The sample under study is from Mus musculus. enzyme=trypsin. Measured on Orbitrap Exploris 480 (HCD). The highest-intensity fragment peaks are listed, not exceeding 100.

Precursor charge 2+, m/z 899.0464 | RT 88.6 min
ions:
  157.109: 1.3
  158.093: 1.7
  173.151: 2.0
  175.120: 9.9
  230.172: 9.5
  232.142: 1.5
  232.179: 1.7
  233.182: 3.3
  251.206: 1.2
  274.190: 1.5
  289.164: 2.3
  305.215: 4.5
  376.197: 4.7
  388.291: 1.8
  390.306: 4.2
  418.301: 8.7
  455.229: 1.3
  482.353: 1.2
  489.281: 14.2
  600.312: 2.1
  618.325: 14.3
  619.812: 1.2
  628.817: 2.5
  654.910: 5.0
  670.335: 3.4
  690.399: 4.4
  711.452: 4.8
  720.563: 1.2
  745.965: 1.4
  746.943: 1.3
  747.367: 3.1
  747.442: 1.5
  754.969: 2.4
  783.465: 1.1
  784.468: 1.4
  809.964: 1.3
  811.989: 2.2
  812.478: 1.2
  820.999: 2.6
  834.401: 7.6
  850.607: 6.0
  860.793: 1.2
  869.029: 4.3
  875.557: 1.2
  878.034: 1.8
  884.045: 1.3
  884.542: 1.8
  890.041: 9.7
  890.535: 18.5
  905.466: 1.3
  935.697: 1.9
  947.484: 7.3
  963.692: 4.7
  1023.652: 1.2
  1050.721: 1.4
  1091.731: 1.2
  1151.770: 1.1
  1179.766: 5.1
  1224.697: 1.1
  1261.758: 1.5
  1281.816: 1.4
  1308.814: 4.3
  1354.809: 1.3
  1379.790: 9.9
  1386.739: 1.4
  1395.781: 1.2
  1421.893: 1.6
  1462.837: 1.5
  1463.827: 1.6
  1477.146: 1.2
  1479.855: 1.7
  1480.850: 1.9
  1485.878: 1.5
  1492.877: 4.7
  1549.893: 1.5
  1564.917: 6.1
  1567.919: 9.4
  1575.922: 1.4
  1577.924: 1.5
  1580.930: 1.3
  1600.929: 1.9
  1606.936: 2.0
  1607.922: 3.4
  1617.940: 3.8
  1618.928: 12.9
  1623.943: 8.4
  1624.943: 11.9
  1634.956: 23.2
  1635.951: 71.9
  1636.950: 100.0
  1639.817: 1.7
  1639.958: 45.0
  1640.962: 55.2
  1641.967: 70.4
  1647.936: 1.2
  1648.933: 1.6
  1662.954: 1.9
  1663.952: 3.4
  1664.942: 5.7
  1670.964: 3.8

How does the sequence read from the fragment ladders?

Charge 2+ and m/z 899.0464 put the neutral mass of the precursor at 1796.078 Da.

y series read C-terminus first; origin at water plus a proton (19.018):
y1 175.120: +156.102 = R
y2 232.142: +57.022 = G
y3 289.164: +57.022 = G
y4 376.197: +87.033 = S
y5 489.281: +113.084 = L/I
y6 618.325: +129.044 = E
y7 747.367: +129.042 = E
y8 834.401: +87.034 = S
y9 947.484: +113.083 = L/I
y10 1379.790: +432.306 = K(+304.21)
The last y ion falls 417.30 short of MH+, which corresponds to L/I with the terminal +304.21

Start at 1.007 (a proton) and follow the b series from the N-terminus:
b1 418.301: +417.294 = L/I with the terminal +304.21
b2 850.607: +432.306 = K(+304.21)
b3 963.692: +113.085 = L/I
b4 1050.721: +87.029 = S
b5 1179.766: +129.045 = E
b6 1308.814: +129.048 = E
b7 1421.893: +113.079 = L/I

The matching sequence is [TMTpro]-LK[TMTpro]LSEELSGGR, which has a calculated mass of 1796.065 Da. The masses do not tell L from I, so that choice is not read from the ladders.

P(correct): 99%
Fragment assignments: y1 175.120, y2 232.142, y3 289.164, y4 376.197, y5 489.281, y6 618.325, y7 747.367, y8 834.401, y9 947.484, y10 1379.790, y10++ 690.399, b1 418.301, b2 850.607, b3 963.692, b4 1050.721, b5 1179.766, b6 1308.814, b6++ 654.910, b7 1421.893, b7++ 711.452, b8++ 754.969, b10++ 811.989, y1-H2O 157.109, y1-NH3 158.093, y6-H2O 600.312, b8-H2O++ 745.965, a1 390.306, a3 935.697, a5 1151.770, p-H2O++ 890.041, p-NH3++ 890.535, intact tag 305.215